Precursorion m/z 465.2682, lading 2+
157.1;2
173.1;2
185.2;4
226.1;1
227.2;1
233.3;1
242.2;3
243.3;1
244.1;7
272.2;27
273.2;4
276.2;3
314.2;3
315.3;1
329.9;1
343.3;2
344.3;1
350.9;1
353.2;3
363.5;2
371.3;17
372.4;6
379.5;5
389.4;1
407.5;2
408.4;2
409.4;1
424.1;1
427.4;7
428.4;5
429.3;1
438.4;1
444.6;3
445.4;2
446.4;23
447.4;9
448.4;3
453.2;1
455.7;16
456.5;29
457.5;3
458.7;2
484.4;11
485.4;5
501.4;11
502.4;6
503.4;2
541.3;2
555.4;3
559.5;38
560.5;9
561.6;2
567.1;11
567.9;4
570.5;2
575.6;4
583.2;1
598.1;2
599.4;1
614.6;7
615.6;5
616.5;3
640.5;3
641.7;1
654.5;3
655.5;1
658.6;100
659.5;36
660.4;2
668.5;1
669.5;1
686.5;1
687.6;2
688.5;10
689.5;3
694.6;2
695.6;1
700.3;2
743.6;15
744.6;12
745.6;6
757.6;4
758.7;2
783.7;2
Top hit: DGVVLGIEK [firm]
Formula: C41H72N10O14
Matched intensity: 59%
Cleavages seen: 6 of 8
Protein match: Proteasome subunit alpha type-3 (SELMODRAFT_270930, D8RLK8)
Labelled peaks: {"b3+": 272.2, "y2+": 276.2, "b4-H2O+": 353.2, "b4+": 371.3, "y4+": 446.4, "y4+ iso1": 447.4, "precursor-H2O++": 456.5, "b5+": 484.4, "b5+ iso1": 485.4, "b6+": 541.3, "y5+": 559.5, "y5+ iso1": 560.5, "y6-H2O+": 640.5, "y6-H2O+ iso1": 641.7, "b7+": 654.5, "b7+ iso1": 655.5, "y6+": 658.6, "y6+ iso1": 659.5, "y7+": 757.6, "y7+ iso1": 758.7}

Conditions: The biological material was derived from Selaginella moellendorffii. Conditions of this sample: run type: fraction series; material: green tissue; extract: native protein extract, size exclusion chromatography; fraction: SEC fraction 12. Digestion was done with trypsin. Run on Orbitrap Fusion Lumos. Fragment masses are of low resolution, good to about 0.5 m/z.